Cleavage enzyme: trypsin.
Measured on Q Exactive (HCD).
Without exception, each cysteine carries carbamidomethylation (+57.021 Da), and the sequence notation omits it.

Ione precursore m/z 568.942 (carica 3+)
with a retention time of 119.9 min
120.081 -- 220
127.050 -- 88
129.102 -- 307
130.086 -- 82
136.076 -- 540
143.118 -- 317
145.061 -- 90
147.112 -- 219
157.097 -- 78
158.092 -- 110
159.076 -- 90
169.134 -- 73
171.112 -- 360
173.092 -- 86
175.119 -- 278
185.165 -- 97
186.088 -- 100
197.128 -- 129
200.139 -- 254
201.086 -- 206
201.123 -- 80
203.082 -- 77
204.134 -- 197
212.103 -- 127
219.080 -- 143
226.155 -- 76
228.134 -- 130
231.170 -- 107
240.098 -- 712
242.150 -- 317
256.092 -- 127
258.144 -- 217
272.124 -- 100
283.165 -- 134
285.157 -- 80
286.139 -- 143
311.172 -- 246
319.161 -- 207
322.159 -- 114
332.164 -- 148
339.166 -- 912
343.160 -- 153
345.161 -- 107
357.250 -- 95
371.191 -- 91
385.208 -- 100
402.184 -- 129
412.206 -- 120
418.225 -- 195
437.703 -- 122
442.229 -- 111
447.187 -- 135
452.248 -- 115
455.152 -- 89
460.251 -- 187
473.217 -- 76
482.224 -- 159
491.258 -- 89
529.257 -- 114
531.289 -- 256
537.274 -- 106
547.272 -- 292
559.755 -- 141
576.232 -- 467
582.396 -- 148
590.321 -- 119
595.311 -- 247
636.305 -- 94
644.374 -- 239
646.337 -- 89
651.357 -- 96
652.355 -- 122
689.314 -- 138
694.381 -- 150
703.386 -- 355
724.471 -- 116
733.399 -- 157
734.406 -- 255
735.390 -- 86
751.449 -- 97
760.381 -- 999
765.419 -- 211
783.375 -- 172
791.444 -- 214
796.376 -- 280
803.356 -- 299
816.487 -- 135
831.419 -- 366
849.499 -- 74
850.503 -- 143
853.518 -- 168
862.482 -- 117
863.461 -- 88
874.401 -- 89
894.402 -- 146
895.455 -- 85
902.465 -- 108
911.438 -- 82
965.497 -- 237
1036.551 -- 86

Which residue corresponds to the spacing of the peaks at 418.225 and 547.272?
Gap: 129.047 | Match: glutamate (E) | Residue mass: 129.043

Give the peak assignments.
147.11	y1+ +K
204.13	y2+ +G
319.16	y3+ +D
418.23	y4+ +V
547.27	y5+ +E
646.34	y6+ +V
760.38	y8+ +GG
831.42	y9+ +A
902.47	y10+ +A
219.08	b2+ +M(ox)A
332.16	b3+ +I
447.19	b4+ +D
576.23	b5+ +E
689.31	b6+ +I
803.36	b7+ +N
874.40	b8+ +A
129.10	y1-H2O+
130.09	y1-NH3+
529.26	y5-H2O+
186.09	internal AGG
272.12	internal VDG
285.16	internal AGGV
286.14	internal GVE
343.16	internal GGVE
385.21	internal GVEV

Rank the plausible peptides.
#1 M(ox)AIDEINAAGGVEVDGK - 0.99

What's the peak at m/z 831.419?
m/z 831.419 is assigned as y9+, that is, the last 9 residues (AGGVEVDGK), charge 1+.

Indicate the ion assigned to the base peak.
What appears at m/z 760.381 is y8+, namely the last 8 residues (GGVEVDGK), charge 1+.

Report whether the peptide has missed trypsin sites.
None present.

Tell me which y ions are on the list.
y1, y2, y3, y4, y5, y6, y8, y9 and y10.